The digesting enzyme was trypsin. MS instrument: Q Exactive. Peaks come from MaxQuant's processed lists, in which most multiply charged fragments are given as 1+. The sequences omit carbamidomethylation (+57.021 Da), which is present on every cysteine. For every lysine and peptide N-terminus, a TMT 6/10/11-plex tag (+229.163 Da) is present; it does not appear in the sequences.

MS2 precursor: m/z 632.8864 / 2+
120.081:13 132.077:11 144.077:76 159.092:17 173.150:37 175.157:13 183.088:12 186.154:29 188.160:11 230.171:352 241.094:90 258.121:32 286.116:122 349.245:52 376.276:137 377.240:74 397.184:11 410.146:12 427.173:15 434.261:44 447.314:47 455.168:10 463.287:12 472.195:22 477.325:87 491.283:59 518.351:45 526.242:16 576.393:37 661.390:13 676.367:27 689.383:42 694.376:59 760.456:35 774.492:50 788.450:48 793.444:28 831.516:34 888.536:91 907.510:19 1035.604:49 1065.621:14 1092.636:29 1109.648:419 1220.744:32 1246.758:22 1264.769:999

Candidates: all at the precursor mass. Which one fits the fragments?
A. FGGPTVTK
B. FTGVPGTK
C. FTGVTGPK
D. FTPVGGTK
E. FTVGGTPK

A
b and y ions matched in the spectrum: 11 for A, 5 for B, 3 for C, 5 for D and 3 for E.

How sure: 99%
Labelled peaks:
ion	m/z
p	1264.769
cleaved tag	230.171
y1	376.276
y7	888.536
y2	477.325
b1	377.240
b3	491.283
a1	349.245
y5	774.492
b6	788.450
b2	434.261
b5	689.383
y3	576.393
a6	760.456
y6	831.516
imm. F	120.081
a5	661.390
a3	463.287